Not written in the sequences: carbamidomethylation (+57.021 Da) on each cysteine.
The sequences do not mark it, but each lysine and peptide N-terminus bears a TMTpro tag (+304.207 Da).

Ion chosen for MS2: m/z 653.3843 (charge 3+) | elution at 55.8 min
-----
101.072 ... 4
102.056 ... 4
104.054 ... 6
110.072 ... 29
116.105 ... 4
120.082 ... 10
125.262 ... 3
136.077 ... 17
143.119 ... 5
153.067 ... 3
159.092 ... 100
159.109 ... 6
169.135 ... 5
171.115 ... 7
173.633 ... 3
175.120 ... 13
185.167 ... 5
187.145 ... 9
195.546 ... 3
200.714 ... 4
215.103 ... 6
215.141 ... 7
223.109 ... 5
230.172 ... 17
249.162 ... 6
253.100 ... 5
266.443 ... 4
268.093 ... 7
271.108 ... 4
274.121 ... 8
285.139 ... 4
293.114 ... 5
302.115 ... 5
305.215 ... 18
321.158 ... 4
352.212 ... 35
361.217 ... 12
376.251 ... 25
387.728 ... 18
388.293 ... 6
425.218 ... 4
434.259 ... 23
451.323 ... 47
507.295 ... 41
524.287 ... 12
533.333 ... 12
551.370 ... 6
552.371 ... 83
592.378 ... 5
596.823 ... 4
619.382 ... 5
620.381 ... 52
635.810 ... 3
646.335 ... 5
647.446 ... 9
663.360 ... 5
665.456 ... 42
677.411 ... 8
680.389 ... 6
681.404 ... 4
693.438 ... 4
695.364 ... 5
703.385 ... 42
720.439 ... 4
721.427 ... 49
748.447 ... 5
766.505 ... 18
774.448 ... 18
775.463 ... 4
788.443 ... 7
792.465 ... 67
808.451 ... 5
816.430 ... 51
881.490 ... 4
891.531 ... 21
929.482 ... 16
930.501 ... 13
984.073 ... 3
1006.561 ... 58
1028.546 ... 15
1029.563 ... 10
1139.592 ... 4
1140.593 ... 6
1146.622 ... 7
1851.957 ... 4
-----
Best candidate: AMLTAVDWTLTK 99%
Modified residues: only the fixed ones | Elemental formula: C77[13C]14H150N16[15N]4O24S | Precursor error: +5.5 ppm | Bond coverage: 11 of 11 | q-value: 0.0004 | Order not fixed by the main ion series: none
Peak labels: 104.054 (imm M), 143.119 (internal AV-CO), 159.092 (imm W), 171.115 (internal AV), 187.145 (internal LT-CO), 215.103 (internal VD), 215.141 (internal LT), 274.121 (internal DW-CO), 302.115 (internal DW), 305.215 (intact tag), 376.251 (b1), 451.323 (y1), 507.295 (b2), 552.371 (y2), 620.381 (b3), 647.446 (y3-H2O), 665.456 (y3), 693.438 (a4), 721.427 (b4), 766.505 (y4), 774.448 (b5-H2O), 792.465 (b5), 891.531 (b6), 1006.561 (b7)

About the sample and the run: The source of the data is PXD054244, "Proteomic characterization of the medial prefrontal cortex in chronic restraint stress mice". The sample under study is from Mus musculus. Conditions of this sample: material: medial prefrontal cortex. Proteolysis: trypsin. MS/MS acquired on Orbitrap Fusion Lumos.